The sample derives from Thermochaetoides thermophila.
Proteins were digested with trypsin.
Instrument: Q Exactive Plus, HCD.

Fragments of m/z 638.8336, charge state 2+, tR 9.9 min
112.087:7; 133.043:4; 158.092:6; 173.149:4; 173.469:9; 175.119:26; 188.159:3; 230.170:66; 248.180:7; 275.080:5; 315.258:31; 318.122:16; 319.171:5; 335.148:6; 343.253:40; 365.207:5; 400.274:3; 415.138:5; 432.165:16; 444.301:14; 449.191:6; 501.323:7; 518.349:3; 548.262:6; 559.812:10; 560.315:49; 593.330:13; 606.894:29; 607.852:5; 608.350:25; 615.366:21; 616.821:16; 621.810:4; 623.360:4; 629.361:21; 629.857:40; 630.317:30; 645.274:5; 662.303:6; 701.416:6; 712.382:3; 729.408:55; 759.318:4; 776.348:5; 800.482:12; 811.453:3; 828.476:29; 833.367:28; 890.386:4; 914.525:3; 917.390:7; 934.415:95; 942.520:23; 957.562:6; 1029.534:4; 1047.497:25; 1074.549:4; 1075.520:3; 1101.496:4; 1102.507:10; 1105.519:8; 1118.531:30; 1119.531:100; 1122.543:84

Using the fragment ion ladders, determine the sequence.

The neutral mass of the precursor (m/z 638.8336, 2+) is 1275.653 Da.

Start at 19.018 (water plus a proton) and follow the y series from the C-terminus:
y1 175.119: +156.101 = R
y2 335.148: +160.029 = C(+57.02)
y3 449.191: +114.043 = N
y4 548.262: +99.071 = V
y5 662.303: +114.041 = N
y6 776.348: +114.045 = N
y7 833.367: +57.019 = G
y8 934.415: +101.048 = T
Difference between MH+ and the last y ion: 342.24 = L/I with the terminal +229.16

b-ion series, N-terminus onward, starting at 1.007 (a proton):
b1 343.253: +342.246 = L/I with the terminal +229.16
b2 444.301: +101.048 = T
b3 501.323: +57.022 = G
b4 615.366: +114.043 = N
b5 729.408: +114.042 = N
b6 828.476: +99.068 = V
b7 942.520: +114.044 = N
Remainder from the last b ion to MH+ minus water: 316.13 = a gap that fits C(+57.02) + R (order open)

We match the spectrum to [+229.1629]-ITGNNVNC[+57.0215]R, calculated mass 1275.656 Da. Caveat: nothing in these steps tells L from I.

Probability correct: 99%
Identified fragments:
- 112.087: immonium R-NH3
- 133.043: immonium C(cam)
- 158.092: y1-NH3
- 175.119: y1
- 230.170: cleaved tag
- 275.080: int NC[+57.0215]
- 315.258: a1
- 318.122: y2-NH3
- 335.148: y2
- 343.253: b1
- 432.165: y3-NH3
- 444.301: b2
- 449.191: y3
- 501.323: b3
- 548.262: y4
- 615.366: b4
- 630.317: p-NH3++
- 645.274: y5-NH3
- 662.303: y5
- 701.416: a5
- 712.382: b5-NH3
- 729.408: b5
- 759.318: y6-NH3
- 776.348: y6
- 800.482: a6
- 811.453: b6-NH3
- 828.476: b6
- 833.367: y7
- 914.525: a7
- 917.390: y8-NH3
- 934.415: y8
- 942.520: b7